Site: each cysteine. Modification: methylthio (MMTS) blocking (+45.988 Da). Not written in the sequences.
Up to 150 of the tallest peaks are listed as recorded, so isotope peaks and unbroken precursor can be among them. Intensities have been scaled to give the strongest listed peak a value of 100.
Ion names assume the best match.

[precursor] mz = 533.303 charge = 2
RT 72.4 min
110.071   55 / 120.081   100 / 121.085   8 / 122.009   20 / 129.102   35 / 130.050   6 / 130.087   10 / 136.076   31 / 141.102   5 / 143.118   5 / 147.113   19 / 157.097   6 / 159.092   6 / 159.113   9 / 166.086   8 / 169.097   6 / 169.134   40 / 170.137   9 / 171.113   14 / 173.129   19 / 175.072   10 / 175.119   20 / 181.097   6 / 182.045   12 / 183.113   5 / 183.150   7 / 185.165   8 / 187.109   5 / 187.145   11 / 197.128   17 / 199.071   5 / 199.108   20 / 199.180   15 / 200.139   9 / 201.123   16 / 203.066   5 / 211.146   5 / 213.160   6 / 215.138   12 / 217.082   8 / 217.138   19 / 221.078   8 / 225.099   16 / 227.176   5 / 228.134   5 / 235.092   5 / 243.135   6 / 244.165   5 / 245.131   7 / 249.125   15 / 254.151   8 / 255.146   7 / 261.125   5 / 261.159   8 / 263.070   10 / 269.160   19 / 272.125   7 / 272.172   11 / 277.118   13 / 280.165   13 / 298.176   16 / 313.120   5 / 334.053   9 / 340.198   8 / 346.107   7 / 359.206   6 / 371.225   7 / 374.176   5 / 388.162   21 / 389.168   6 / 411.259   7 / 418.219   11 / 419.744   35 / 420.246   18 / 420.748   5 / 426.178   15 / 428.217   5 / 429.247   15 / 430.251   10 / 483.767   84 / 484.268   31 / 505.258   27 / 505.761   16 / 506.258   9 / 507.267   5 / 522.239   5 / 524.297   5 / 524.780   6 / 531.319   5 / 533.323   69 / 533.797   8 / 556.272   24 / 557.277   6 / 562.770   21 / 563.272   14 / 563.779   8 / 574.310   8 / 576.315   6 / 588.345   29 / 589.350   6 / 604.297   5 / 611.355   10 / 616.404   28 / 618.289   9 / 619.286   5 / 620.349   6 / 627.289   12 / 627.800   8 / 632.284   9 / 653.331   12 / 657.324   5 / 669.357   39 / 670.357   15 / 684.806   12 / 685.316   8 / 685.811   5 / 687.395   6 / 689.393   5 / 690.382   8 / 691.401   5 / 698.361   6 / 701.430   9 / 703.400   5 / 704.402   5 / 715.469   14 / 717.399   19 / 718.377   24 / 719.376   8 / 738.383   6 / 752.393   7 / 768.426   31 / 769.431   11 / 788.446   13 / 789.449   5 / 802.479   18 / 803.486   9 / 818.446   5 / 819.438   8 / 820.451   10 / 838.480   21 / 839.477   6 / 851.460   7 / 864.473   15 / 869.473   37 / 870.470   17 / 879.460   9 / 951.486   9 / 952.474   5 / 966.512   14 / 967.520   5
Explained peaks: 269.160 -> y2 +HL, 340.198 -> y3 +A, 556.272 -> y5 +SE, 669.357 -> y6 +L, 768.426 -> y7 +V, 869.473 -> y8 +T, 483.767 -> y9++ +P, 197.128 -> b2 +VP, 298.176 -> b3 +T, 851.460 -> y8-H2O, 280.165 -> b3-H2O, 169.134 -> a2, 524.297 -> prec-H2O++, 411.259 -> internal PTVL, 110.071 -> imm(H), 170.137 -> a2 iso1, 484.268 -> y9++ iso1, 557.277 -> y5 iso1, 670.357 -> y6 iso1, 769.431 -> y7 iso1, 870.470 -> y8 iso1
Peptide call: VPTVLSEAHL 0.99
Modified residues: none | Chemical formula: C48H80N12O15 | Intensity explained: 25% | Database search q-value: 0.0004 | Source protein: Choline/ethanolamine transporter FLVCR2 (Flvcr2, P60815) | Position in protein: 537-546 | Order not shown by the fragments: S6-E7, H9-L10

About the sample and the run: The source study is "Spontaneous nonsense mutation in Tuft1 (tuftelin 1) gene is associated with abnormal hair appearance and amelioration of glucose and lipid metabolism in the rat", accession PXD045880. In terms of species, the sample is from Rattus norvegicus. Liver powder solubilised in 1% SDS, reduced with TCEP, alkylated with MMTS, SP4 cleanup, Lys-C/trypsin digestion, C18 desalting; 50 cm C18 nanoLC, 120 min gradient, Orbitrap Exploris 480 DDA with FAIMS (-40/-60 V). The sample: strain: BXH6 recombinant inbred; material: liver; genotype: wild type. Proteolysis: trypsin. The peptide ions were fragmented by HCD; the mass spectrometer was Orbitrap Exploris 480.